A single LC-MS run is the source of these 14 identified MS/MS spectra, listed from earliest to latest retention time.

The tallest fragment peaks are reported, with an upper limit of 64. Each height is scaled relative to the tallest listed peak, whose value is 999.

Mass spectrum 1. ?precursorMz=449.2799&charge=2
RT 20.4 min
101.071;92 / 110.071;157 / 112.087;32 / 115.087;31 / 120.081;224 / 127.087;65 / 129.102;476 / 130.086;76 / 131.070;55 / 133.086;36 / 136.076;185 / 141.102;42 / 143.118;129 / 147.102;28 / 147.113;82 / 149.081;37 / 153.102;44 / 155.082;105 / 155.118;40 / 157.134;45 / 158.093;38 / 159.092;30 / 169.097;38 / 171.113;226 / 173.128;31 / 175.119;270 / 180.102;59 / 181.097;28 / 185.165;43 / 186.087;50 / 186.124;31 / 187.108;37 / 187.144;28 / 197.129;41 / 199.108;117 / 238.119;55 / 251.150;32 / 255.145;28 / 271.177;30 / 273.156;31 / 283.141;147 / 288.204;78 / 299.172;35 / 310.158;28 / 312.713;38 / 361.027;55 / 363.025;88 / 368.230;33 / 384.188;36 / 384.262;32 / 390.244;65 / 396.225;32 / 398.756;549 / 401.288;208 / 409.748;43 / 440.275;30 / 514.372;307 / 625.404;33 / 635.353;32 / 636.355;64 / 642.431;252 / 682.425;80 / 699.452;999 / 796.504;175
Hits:
1. TPGQILIR (confident)
Elemental formula: C40H72N12O11
Precursor error: +1.0 ppm
Explained intensity: 63%
Taxon: Drosophila melanogaster
Residues the ladder does not order: none
Annotation: 175.119 = y1, 288.204 = y2, 401.288 = y3, 514.372 = y4, 642.431 = y5, 699.452 = y6, 796.504 = y7, 398.756 = y7++, 199.108 = b2, 384.188 = b4, 158.093 = y1-NH3, 271.177 = y2-NH3, 384.262 = y3-NH3, 625.404 = y5-NH3, 682.425 = y6-NH3, 390.244 = y7-NH3++, 181.097 = b2-H2O, 238.119 = b3-H2O, 171.113 = a2, 440.275 = parent-H2O++, 127.087 = PG-CO internal, 155.082 = PG internal, 186.087 = GQ internal, 283.141 = PGQ internal, 299.172 = GQI internal, 396.225 = PGQI internal, 101.071 = Imm-Q, 112.087 = Imm-R-NH3

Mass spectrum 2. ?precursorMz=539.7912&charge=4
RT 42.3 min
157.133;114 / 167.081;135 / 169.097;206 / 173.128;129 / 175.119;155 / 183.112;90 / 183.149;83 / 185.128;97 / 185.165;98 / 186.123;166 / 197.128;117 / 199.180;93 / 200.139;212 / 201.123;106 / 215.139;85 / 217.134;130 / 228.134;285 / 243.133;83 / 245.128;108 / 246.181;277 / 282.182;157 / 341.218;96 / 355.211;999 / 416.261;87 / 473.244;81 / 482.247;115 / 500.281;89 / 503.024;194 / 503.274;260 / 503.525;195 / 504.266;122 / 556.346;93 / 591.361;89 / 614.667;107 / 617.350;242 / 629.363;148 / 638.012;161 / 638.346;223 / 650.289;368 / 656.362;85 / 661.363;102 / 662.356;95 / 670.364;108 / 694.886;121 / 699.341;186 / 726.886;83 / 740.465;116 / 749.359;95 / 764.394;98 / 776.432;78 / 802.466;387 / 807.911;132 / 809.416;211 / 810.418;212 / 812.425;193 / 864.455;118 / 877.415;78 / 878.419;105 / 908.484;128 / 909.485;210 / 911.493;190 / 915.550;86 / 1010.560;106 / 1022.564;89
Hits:
1. FPALLSHQESMIGKIEEVK (confident)
Elemental formula: C97H158N24O29S
Precursor error: +0.4 ppm
Explained intensity: 31%
Taxon: Drosophila melanogaster
Residues the ladder does not order: A3-L4, H7-M11, G13-K14, V18-K19
Annotation: 246.181 = y2, 504.266 = y4, 617.350 = y5, 802.466 = y7, 915.550 = y8, 764.394 = y13++, 807.911 = y14++, 864.455 = y15++, 638.012 = y17+++, 670.364 = y18+++, 503.024 = y18++++, 245.128 = b2, 629.363 = b6, 217.134 = a2, 282.182 = PAL internal, 503.274 = y18++++ isotope, 503.525 = y18++++ 2nd isotope, 638.346 = y17+++ isotope

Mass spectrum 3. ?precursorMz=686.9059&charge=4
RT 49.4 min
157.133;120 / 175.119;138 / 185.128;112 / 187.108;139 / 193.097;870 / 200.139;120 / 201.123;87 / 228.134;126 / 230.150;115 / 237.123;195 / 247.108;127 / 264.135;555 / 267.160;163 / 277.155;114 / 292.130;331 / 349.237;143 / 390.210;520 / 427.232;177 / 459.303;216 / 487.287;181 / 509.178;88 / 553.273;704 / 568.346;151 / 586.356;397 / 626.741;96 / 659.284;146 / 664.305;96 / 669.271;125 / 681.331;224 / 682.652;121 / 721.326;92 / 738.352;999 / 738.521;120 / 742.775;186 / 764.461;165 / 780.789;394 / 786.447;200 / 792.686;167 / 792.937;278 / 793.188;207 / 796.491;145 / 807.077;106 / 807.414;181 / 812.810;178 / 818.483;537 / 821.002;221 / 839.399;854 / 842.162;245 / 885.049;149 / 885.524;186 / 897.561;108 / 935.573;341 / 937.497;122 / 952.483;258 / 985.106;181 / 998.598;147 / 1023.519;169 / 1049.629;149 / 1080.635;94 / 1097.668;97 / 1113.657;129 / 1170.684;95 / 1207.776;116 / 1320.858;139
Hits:
1. VGTTKVPLTSALKAKILALTGQYGTGR (probable)
Elemental formula: C123H214N34O36
Precursor error: -0.5 ppm
Explained intensity: 36%
Taxon: Drosophila melanogaster
Residues the ladder does not order: V1-K5, P7-L8, T9-L17, G24-G26
Annotation: 175.119 = y1, 390.210 = y4, 553.273 = y5, 681.331 = y6, 738.352 = y7, 839.399 = y8, 952.483 = y9, 1023.519 = y10, 487.287 = b5, 586.356 = b6, 796.491 = b8, 664.305 = y6-NH3, 721.326 = y7-NH3, 568.346 = b6-H2O, 230.150 = a3, 682.652 = parent-NH3++++

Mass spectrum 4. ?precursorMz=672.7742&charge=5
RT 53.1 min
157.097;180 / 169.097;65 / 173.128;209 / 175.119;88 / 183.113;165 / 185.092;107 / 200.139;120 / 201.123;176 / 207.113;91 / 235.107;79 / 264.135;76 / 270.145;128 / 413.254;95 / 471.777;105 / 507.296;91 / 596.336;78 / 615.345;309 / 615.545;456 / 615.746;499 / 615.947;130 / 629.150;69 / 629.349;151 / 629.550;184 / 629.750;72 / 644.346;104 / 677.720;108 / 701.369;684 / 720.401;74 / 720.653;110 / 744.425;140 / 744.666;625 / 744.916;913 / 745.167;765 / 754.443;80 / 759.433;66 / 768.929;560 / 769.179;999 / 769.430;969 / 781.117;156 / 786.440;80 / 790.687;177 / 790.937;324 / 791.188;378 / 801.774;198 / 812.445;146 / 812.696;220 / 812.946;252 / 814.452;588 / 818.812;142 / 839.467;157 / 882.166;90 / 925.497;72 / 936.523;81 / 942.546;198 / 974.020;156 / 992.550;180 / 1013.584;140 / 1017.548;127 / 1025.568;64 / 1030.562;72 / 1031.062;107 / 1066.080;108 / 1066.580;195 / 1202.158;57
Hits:
1. LSSPPAYKLGDSIATRLAYGTALAKIGQNNLR (probable)
Elemental formula: C149H247N43O45
Precursor error: -0.4 ppm
Explained intensity: 36%
Taxon: Drosophila melanogaster
Residues the ladder does not order: L1-S2, P5-A6, G10-D11, S12-I13, A14-L23, Q28-L31
Annotation: 175.119 = y1, 644.346 = y5, 701.369 = y6, 814.452 = y7, 942.546 = y8, 471.777 = y8++, 1013.584 = y9, 507.296 = y9++, 677.720 = y19+++, 744.425 = y21+++, 1202.158 = y23++, 801.774 = y23+++, 839.467 = y24+++, 882.166 = y25+++, 936.523 = y26+++, 992.550 = y28+++, 615.345 = y29^5, 201.123 = b2, 786.440 = y15-H2O++, 183.113 = b2-H2O, 270.145 = b3-H2O, 173.128 = a2, 615.545 = y29^5 isotope, 615.746 = y29^5 2nd isotope, 615.947 = y29^5 3rd isotope

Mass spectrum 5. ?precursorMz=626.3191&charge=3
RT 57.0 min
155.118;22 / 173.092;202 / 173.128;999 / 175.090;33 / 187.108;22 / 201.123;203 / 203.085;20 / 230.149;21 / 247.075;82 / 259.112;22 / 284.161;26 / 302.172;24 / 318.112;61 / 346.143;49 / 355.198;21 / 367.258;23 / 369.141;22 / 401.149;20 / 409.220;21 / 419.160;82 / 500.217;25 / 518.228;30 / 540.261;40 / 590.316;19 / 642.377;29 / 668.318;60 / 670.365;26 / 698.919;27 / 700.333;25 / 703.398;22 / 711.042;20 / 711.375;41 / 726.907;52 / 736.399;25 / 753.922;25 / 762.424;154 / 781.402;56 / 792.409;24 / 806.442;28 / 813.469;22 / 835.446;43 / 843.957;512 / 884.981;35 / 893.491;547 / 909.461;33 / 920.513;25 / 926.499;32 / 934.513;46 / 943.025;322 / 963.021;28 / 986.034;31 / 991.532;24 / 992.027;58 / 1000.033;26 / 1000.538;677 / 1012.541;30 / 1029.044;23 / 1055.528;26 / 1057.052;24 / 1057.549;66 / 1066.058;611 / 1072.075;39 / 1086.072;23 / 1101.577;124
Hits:
1. TKPFM[+15.9949]SFIQLQMFSR (probable)
Elemental formula: C86H133N21O22S2
Precursor error: -1.1 ppm
Explained intensity: 4%
Residues the ladder does not order: T1-K2, P3-I8, F13-R15
Annotation: 409.220 = y3, 540.261 = y4, 668.318 = y5, 781.402 = y6, 909.461 = y7, 230.149 = b2

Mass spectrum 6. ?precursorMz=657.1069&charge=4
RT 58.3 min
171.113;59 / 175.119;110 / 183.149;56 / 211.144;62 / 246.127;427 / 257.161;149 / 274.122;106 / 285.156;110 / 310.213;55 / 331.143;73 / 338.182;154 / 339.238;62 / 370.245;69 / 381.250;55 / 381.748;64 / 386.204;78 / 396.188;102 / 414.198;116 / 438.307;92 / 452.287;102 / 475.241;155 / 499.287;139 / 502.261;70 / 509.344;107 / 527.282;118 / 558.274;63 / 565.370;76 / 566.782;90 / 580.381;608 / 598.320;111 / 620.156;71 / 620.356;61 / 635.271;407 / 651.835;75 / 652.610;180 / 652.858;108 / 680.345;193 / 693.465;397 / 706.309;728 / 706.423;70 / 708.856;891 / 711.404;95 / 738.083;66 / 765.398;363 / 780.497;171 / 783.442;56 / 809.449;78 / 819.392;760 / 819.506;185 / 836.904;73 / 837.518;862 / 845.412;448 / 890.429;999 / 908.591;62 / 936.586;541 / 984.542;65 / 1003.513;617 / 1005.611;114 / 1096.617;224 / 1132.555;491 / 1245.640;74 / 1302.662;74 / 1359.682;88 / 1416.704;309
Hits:
1. KPIVAAISGVC[+57.0215]LGGGLELALAC[+57.0215]HYR (confident)
Elemental formula: C116H193N33O32S2
Precursor error: +2.1 ppm
Explained intensity: 86%
Taxon: Drosophila melanogaster
Residues the ladder does not order: K1-I3
Annotation: 175.119 = y1, 338.182 = y2, 475.241 = y3, 635.271 = y4, 706.309 = y5, 819.392 = y6, 890.429 = y7, 1003.513 = y8, 502.261 = y8++, 1132.555 = y9, 566.782 = y9++, 1245.640 = y10, 1302.662 = y11, 651.835 = y11++, 1359.682 = y12, 680.345 = y12++, 1416.704 = y13, 708.856 = y13++, 765.398 = y14++, 845.412 = y15++, 339.238 = b3, 438.307 = b4, 509.344 = b5, 580.381 = b6, 693.465 = b7, 780.497 = b8, 837.518 = b9, 936.586 = b10, 1096.617 = b11, 558.274 = y9-NH3++, 836.904 = y15-NH3++, 211.144 = b4-NH3++, 381.748 = b8-H2O++, 819.506 = b9-H2O, 908.591 = a10, 171.113 = VA internal, 246.127 = C[+57.0215]L-CO internal, 274.122 = C[+57.0215]L internal, 285.156 = LGGG internal, 310.213 = PIV internal, 331.143 = C[+57.0215]LG internal, 381.250 = PIVA internal, 452.287 = PIVAA internal, 565.370 = PIVAAI internal

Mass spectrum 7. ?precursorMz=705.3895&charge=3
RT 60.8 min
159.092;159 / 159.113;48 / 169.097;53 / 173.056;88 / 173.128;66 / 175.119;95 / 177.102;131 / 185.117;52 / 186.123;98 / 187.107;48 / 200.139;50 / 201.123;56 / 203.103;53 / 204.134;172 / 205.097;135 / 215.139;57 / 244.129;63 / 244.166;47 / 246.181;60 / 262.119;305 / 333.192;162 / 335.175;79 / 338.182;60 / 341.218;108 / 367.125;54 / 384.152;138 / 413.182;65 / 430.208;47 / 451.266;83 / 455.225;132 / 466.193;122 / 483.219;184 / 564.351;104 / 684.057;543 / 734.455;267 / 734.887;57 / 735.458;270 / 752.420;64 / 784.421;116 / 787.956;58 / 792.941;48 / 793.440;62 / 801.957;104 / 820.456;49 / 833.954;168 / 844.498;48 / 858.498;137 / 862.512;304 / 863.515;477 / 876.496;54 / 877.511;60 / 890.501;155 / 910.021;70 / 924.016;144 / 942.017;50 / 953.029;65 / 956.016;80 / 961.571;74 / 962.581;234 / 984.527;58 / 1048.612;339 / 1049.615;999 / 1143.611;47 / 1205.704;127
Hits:
1. [-17.0265]-QM[+15.9949]QNIRTSLRGLAVVLMGK (probable)
Elemental formula: C90H160N28O26S2
Precursor error: -1.6 ppm
Explained intensity: 19%
Taxon: Drosophila melanogaster
Residues the ladder does not order: Q1-A13
Annotation: 204.134 = y2, 335.175 = y3, 734.887 = b13++, 784.421 = b14++, 833.954 = b15++, 890.501 = b16++, 956.016 = b17++, 984.527 = b18++, 186.123 = y2-H2O, 187.107 = y2-NH3, 684.057 = parent-CH4SO+++
Likely co-fragmented peptide: GFGVSVQGIIIYR/2 at m/z 704.90, with 175.119 = y1, 205.097 = b2, 262.119 = b3, 338.182 = y2, 451.266 = y3, 564.351 = y4, 734.455 = y6, 862.512 = y7, 1048.612 = y9

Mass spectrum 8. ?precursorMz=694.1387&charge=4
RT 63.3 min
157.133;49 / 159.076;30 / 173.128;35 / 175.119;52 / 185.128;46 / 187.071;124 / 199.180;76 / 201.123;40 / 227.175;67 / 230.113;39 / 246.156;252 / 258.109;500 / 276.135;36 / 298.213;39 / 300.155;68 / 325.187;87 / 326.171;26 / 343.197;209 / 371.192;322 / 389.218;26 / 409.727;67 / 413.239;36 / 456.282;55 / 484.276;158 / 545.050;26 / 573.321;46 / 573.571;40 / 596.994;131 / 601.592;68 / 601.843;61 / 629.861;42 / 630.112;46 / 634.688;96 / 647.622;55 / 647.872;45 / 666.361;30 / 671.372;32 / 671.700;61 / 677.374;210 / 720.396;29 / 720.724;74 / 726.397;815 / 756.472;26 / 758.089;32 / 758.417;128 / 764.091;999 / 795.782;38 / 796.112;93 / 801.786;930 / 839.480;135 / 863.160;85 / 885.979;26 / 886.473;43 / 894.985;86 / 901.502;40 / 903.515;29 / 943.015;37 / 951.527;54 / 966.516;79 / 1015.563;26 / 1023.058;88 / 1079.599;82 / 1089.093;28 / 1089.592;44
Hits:
1. ADAIIIFQLGKILNSRSDRSSLEAR (confident)
Elemental formula: C120H205N37O38
Precursor error: +0.4 ppm
Explained intensity: 84%
Taxon: Drosophila melanogaster
Residues the ladder does not order: G10-D18, R19-E23
Annotation: 175.119 = y1, 246.156 = y2, 409.727 = y7++, 894.985 = y16++, 596.994 = y16+++, 951.527 = y17++, 634.688 = y17+++, 1015.563 = y18++, 677.374 = y18+++, 1089.093 = y19++, 726.397 = y19+++, 764.091 = y20+++, 801.786 = y21+++, 839.480 = y22+++, 629.861 = y22++++, 863.160 = y23+++, 647.622 = y23++++, 901.502 = y24+++, 187.071 = b2, 258.109 = b3, 371.192 = b4, 484.276 = b5, 885.979 = y16-H2O++, 886.473 = y16-NH3++, 943.015 = y17-NH3++, 159.076 = a2, 230.113 = a3, 343.197 = a4, 456.282 = a5, 157.133 = AI-CO internal, 173.128 = SL-CO internal, 185.128 = AI internal, 199.180 = II-CO internal, 201.123 = SL internal, 227.175 = II internal, 276.135 = FQ internal, 298.213 = AII internal, 300.155 = DAI internal, 389.218 = IFQ internal, 413.239 = DAII internal, 630.112 = y22++++ isotope, 647.872 = y23++++ isotope, 1089.592 = y19++ isotope

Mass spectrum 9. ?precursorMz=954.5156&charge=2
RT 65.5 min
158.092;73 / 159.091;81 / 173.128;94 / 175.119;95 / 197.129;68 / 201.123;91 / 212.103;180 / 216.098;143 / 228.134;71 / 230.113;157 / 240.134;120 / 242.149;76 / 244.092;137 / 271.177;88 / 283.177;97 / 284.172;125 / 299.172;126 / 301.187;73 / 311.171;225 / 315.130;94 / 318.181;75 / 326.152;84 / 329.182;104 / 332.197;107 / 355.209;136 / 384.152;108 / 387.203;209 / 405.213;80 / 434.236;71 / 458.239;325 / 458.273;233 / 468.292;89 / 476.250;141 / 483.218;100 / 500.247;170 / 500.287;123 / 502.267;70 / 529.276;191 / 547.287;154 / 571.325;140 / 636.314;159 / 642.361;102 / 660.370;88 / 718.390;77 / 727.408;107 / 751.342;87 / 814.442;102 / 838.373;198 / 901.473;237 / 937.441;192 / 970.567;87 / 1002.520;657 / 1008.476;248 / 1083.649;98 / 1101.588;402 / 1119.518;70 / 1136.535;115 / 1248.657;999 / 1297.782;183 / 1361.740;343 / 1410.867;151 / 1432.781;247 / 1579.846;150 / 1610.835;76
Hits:
1. AASVFAIFVTSSSTALAHK (confident)
Elemental formula: C87H138N22O26
Precursor error: +0.7 ppm
Explained intensity: 57%
Taxon: Drosophila melanogaster
Residues the ladder does not order: A1-S3, S13-A15, H18-K19
Annotation: 284.172 = y2, 355.209 = y3, 468.292 = y4, 727.408 = y7, 814.442 = y8, 901.473 = y9, 1002.520 = y10, 1101.588 = y11, 1248.657 = y12, 1361.740 = y13, 1432.781 = y14, 1579.846 = y15, 230.113 = b3, 329.182 = b4, 476.250 = b5, 547.287 = b6, 660.370 = b7, 212.103 = b3-H2O, 311.171 = b4-H2O, 458.239 = b5-H2O, 529.276 = b6-H2O, 642.361 = b7-H2O, 301.187 = a4, 173.128 = VT-CO internal, 201.123 = VT internal, 318.181 = VFA internal, 332.197 = FAI internal, 405.213 = ASVF internal

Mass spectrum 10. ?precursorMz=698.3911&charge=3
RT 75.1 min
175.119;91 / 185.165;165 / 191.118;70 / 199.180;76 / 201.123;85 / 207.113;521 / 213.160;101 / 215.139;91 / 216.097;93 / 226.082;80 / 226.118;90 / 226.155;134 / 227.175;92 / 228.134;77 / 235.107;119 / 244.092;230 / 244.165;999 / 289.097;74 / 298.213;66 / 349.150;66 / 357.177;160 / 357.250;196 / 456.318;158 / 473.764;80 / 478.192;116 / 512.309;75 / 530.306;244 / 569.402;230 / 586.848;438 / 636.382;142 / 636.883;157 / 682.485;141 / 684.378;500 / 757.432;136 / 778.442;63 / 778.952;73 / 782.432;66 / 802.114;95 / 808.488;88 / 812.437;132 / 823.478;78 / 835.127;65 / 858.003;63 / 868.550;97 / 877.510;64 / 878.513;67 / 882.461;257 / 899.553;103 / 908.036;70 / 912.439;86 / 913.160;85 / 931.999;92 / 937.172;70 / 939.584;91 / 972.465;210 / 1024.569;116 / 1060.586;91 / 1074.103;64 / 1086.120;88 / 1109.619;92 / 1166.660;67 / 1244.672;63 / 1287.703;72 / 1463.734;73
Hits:
1. GPALSGVILSLIC[+57.0215]QPNGQLR (probable)
Elemental formula: C91H157N27O27S
Precursor error: +2.5 ppm
Explained intensity: 14%
Taxon: Drosophila melanogaster
Residues the ladder does not order: G1-A3, L4-L9, S10-I12, P15-L19
Annotation: 175.119 = y1, 684.378 = y6, 812.437 = y7, 972.465 = y8, 226.118 = b3, 808.488 = b9, 877.510 = b10-H2O, 878.513 = b10-H2O isotope

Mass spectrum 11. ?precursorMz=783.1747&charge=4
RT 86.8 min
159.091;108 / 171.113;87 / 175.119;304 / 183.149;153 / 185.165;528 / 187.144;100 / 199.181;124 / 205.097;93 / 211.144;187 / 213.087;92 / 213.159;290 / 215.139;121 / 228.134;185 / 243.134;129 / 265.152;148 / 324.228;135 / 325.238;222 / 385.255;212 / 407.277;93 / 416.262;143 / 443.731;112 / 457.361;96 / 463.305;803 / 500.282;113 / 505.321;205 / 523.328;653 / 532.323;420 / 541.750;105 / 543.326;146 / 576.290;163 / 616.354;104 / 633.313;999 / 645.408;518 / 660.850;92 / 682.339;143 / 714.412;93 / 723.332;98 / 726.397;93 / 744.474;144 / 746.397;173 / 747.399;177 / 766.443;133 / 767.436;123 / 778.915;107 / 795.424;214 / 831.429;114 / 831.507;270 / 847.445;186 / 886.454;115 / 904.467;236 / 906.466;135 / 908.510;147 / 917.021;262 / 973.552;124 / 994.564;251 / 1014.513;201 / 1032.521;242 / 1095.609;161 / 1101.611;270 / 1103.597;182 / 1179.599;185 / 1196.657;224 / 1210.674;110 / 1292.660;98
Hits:
1. LVPDLNLEIISQTKC[+57.0215]LLFGAGTLGC[+57.0215]AVAR (probable)
Elemental formula: C138H233N37O41S2
Precursor error: -0.9 ppm
Explained intensity: 33%
Taxon: Drosophila melanogaster
Residues the ladder does not order: L1-V2, P3-L16, G19-A20, A26-A28
Annotation: 175.119 = y1, 416.262 = y4, 576.290 = y5, 633.313 = y6, 746.397 = y7, 847.445 = y8, 904.467 = y9, 1032.521 = y11, 1179.599 = y12, 1292.660 = y13, 213.159 = b2, 886.454 = y9-H2O, 443.731 = y9-H2O++, 1014.513 = y11-H2O, 185.165 = a2, 778.915 = parent-NH3++++, 682.339 = PDLNLE internal

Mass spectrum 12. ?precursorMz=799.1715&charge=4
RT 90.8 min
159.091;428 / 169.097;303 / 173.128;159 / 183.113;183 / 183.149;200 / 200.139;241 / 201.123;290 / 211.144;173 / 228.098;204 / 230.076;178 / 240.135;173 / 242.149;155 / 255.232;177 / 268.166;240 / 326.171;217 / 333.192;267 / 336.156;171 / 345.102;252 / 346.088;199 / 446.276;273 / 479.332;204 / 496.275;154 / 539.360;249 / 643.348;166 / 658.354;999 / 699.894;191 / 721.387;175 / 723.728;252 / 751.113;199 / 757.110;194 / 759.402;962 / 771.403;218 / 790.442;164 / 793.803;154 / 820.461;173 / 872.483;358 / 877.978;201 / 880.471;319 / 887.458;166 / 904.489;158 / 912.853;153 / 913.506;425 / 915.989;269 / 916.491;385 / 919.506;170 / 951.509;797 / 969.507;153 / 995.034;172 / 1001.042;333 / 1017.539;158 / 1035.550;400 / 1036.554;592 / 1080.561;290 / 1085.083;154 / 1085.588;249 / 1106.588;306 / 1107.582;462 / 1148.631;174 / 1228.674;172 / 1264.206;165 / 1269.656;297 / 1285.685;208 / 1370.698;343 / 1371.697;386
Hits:
1. GSTGTLGNFAKATYAAIAKTYAYLTPDLWK (probable)
Elemental formula: C149H225N35O43
Precursor error: +2.3 ppm
Explained intensity: 35%
Taxon: Drosophila melanogaster
Residues the ladder does not order: G1-K11, A12-K19, P26-D27, W29-K30
Annotation: 333.192 = y2, 446.276 = y3, 658.354 = y5, 759.402 = y6, 872.483 = y7, 1035.550 = y8, 1106.588 = y9, 1269.656 = y10, 1370.698 = y11, 1080.561 = y19++, 1017.539 = y8-H2O, 904.489 = y16-NH3++, 228.098 = b3-H2O, 336.156 = ATY internal, 159.091 = Imm-W, 1371.697 = y11 isotope
Likely co-fragmented peptide: IDPAVAAFVDIHNTLVNSLM[+15.9949]IK/3 at m/z 799.77, with 326.171 = b3, 496.275 = b5, 721.387 = y6, 820.461 = y7, 1148.631 = y10, 1285.685 = y11

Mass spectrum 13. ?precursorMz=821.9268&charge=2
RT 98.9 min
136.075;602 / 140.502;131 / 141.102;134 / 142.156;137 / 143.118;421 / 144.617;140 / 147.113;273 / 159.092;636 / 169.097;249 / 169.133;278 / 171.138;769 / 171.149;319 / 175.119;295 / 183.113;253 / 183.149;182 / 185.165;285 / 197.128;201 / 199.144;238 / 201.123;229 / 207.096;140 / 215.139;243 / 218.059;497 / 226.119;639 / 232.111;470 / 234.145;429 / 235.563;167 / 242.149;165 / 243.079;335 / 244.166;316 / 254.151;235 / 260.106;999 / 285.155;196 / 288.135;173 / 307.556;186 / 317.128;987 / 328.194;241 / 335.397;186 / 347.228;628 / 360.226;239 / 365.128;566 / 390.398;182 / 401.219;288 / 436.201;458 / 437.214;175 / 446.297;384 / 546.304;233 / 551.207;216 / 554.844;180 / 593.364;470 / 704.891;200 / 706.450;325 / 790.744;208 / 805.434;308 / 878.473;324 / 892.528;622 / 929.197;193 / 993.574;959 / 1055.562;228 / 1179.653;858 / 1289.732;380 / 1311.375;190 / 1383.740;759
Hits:
1. VC[+57.0215]GFWTWLFVLSK (confident)
Elemental formula: C82H115N17O17S
Precursor error: +0.8 ppm
Explained intensity: 52%
Taxon: Drosophila melanogaster
Residues the ladder does not order: V1-C2
Annotation: 147.113 = y1, 234.145 = y2, 347.228 = y3, 446.297 = y4, 593.364 = y5, 706.450 = y6, 892.528 = y7, 993.574 = y8, 1179.653 = y9, 1383.740 = y11, 260.106 = b2, 317.128 = b3, 232.111 = a2, 183.113 = LS-H2O internal, 201.123 = LS internal, 218.059 = C[+57.0215]G internal, 288.135 = WT internal, 360.226 = LFV internal, 365.128 = C[+57.0215]GF internal, 401.219 = TWL internal, 546.304 = WLFV internal, 551.207 = C[+57.0215]GFW internal, 159.092 = Imm-W

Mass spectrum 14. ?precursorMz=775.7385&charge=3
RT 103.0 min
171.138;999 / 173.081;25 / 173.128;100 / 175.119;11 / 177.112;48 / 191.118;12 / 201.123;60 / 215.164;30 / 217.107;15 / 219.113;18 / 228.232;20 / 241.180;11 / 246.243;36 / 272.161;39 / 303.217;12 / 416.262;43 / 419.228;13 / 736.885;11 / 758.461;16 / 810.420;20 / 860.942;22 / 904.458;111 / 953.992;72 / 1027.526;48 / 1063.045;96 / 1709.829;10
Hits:
1. TVAFVSTFATFFTRAFDQIR (probable)
Elemental formula: C110H161N27O29
Precursor error: -0.7 ppm
Explained intensity: 34%
Taxon: Drosophila melanogaster
Residues the ladder does not order: T1-V2, A9-D17, Q18-I19
Annotation: 175.119 = y1, 416.262 = y3, 736.885 = y12++, 810.420 = y13++, 860.942 = y14++, 904.458 = y15++, 953.992 = y16++, 1027.526 = y17++, 1063.045 = y18++, 201.123 = b2, 272.161 = b3, 419.228 = b4, 173.128 = a2

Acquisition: The biological material was derived from Drosophila melanogaster. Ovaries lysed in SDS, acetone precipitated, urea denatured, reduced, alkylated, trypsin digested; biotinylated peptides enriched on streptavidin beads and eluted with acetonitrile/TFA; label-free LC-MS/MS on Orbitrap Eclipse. Conditions of this sample: material: ovary; genotype: transgenic Zucchini-TurboID; treatment: bait: Zucchini-TurboID; extract: streptavidin-enriched biotinylated peptides. The sample was digested using trypsin. Data were collected with HCD fragmentation on Orbitrap Eclipse.